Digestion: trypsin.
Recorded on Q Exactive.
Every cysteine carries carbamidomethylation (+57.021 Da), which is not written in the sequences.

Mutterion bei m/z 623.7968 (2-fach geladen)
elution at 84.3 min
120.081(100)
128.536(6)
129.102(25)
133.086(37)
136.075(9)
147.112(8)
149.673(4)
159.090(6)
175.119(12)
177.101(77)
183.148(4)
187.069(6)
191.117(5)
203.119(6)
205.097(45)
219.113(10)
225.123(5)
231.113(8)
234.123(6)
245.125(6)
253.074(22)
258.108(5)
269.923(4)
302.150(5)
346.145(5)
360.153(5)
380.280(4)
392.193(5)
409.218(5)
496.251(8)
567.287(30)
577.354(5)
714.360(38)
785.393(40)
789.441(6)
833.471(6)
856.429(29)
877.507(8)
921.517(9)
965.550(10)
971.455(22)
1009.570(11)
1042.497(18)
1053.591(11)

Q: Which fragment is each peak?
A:
ion	m/z
y1 +R	175.119
y3 +FS	409.218
y4 +S	496.251
y5 +A	567.287
y6 +F	714.360
y7 +A	785.393
y8 +A	856.429
y9 +D	971.455
y10 +A	1042.497
b2 +GF	205.097
y2-NH3	245.125
y3-NH3	392.193
a2	177.101
internal AD	187.069
internal FA-CO	191.117
internal FA	219.113
internal ADA	258.108
imm. F	120.081

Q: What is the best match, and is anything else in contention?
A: GFADAAFASFSR
Conf.: confident